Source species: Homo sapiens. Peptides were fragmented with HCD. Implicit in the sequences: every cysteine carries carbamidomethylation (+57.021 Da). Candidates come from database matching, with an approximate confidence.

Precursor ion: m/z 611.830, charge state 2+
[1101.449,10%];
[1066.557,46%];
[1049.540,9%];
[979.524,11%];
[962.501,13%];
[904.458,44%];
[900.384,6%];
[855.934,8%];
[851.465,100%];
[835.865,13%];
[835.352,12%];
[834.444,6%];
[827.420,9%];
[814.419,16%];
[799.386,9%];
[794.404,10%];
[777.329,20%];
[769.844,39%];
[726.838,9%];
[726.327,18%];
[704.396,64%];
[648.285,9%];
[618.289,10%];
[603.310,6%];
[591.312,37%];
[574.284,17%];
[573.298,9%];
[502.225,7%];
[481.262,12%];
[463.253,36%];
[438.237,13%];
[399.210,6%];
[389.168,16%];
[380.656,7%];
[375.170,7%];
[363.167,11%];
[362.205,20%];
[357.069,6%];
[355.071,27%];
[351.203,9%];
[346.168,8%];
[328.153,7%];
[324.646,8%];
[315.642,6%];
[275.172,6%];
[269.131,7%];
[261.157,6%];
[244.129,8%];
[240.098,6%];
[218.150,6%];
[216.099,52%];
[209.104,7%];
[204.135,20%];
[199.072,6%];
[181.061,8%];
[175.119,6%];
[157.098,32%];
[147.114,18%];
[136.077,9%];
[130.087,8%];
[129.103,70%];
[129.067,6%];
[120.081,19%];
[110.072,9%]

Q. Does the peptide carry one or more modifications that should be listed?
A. No.

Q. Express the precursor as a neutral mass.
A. With 1.00728 as the proton mass, (m/z − 1.00728) × 2 = 1221.645 Da.

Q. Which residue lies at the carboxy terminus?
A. The residue is lysine (K).

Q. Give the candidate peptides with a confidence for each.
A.
  GVSQFLQTSQK (probable, 90%)

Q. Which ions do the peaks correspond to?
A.
Imm-F 120.081
a2 129.103
y1-NH3 130.087
y1 147.114
b2 157.098
int. SQ 216.099
b3 244.129
y2 275.172
y3 362.205
int. SQF 363.167
y4 463.253
y8-H2O²⁺ 481.262
y5-H2O 573.298
y5-NH3 574.284
y5 591.312
parent-NH3²⁺ 603.310
y6 704.396
y7-NH3 834.444
y7 851.465
y8-NH3 962.501
y8 979.524
y9-NH3 1049.540
y9 1066.557

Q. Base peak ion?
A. m/z 851.465 represents y7, namely the last 7 residues (FLQTSQK), charge 1+.

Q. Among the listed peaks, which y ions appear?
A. y1, y2, y3, y4, y5, y6, y7, y8 and y9.

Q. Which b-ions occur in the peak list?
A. b2 and b3.

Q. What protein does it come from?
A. Ethanolamine-phosphate cytidylyltransferase (PCYT2, Q99447), residues 189 to 199.